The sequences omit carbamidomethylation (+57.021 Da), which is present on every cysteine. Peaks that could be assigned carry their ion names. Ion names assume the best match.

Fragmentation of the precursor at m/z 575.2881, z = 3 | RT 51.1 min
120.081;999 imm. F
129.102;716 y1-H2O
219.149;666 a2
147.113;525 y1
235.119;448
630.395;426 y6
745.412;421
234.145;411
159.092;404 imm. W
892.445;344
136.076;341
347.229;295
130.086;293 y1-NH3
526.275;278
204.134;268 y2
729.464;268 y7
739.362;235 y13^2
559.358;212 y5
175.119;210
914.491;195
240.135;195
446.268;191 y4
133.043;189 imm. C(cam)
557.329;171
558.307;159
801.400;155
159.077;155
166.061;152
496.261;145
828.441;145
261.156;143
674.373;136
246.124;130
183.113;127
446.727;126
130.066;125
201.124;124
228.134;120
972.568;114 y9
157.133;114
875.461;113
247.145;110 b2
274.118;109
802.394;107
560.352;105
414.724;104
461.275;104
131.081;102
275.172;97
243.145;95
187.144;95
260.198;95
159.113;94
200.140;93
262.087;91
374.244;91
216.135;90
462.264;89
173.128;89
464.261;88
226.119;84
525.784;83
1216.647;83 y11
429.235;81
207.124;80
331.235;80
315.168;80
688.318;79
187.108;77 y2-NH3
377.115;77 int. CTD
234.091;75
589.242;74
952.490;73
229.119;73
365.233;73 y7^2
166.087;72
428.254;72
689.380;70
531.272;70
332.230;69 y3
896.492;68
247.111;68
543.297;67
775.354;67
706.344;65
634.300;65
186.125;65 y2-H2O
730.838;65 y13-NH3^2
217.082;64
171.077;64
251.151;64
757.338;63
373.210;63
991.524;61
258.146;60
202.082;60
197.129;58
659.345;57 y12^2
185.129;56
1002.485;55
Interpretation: FVCTDEGWVALNKGK (0.99)
PTMs: only the fixed ones | Theoretical neutral mass: 1722.8399 Da | Mass error: +1.5 ppm | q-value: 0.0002 | Taxon: Dicentrarchus labrax | Observed mass: 1722.842 Da
Apparently also in the isolation window: ASVM[Oxidation]ADIDALK (2+), giving b2 159.077, b3 258.146, y2 260.198, y3 331.235, y6 674.373, y7 745.412, y8 892.445

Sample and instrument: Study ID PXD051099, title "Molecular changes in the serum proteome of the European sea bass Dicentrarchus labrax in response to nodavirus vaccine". Species sampled: Dicentrarchus labrax. Conditions of this sample: material: blood serum. Proteins were subjected to digestion with trypsin. The experiment used Orbitrap Exploris 480 as its mass spectrometer.